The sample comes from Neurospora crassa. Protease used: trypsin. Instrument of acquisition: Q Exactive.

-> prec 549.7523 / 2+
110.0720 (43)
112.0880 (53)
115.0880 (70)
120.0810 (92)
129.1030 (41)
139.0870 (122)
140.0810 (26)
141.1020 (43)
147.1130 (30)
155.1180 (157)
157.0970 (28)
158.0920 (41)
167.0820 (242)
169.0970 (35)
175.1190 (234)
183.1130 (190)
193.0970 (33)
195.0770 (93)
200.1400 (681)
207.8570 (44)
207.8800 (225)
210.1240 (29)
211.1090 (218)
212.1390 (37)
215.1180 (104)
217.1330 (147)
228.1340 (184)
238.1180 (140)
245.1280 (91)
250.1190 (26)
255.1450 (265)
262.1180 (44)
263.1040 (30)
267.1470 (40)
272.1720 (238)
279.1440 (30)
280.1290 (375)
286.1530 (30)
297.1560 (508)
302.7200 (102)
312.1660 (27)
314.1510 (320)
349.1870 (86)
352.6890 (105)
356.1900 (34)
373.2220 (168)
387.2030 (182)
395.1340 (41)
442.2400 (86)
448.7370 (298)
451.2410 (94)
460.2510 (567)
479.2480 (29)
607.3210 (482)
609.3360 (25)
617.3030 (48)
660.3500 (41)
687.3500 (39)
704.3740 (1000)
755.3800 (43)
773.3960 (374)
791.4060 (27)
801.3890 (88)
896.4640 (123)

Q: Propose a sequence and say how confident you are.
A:
1. NLS(+79.97)PFSTPR 99%

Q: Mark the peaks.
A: 175.12 y1, 272.17 y2, 373.22 y3, 460.25 y4, 607.32 y5, 704.37 y6, 352.69 y6 2+, 228.13 b2, 395.13 b3, 158.09 y1-NH3, 255.15 y2-NH3, 356.19 y3-NH3, 442.24 y4-H2O, 687.35 y6-NH3, 773.40 y7-H3PO4, 387.20 y7-H3PO4 2+, 210.12 b2-H2O, 211.11 b2-NH3, 297.16 b3-H3PO4, 200.14 a2, 217.13 int(PF-CO), 245.13 int(PF), 112.09 imm R-NH3, 120.08 imm F

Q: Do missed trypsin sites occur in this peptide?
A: No site was missed.